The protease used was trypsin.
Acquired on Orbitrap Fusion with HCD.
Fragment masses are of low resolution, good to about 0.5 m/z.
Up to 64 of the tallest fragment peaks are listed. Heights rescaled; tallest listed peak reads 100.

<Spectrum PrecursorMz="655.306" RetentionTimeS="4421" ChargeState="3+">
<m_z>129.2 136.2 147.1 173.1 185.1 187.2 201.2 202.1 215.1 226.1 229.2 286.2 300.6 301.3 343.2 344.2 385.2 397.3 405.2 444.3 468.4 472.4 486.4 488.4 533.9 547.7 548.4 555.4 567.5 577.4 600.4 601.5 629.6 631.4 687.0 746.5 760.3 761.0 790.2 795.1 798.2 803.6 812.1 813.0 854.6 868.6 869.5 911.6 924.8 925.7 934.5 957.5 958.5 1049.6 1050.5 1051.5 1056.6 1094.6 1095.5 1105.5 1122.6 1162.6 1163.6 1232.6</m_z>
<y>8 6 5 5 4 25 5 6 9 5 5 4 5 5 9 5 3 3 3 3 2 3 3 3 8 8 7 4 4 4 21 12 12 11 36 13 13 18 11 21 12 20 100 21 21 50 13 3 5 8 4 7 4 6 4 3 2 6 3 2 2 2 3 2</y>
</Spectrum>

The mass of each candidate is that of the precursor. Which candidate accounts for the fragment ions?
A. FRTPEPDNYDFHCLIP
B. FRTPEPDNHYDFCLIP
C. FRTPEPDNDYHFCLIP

B, FRTPEPDNHYDFCLIP.

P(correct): 99%
Explained peaks:
immonium Y: 136.2
y2: 229.2
b2-H2O: 286.2
b3: 405.2
b9^2+: 547.7
y15-H2O^3+: 600.4
b10^2+: 629.6
b5: 631.4
b11^2+: 687.0
b12^2+: 760.3
b13^2+: 812.1
b14^2+: 868.6
b8: 957.5
b8 iso1: 958.5
b9: 1094.6
b9 iso1: 1095.5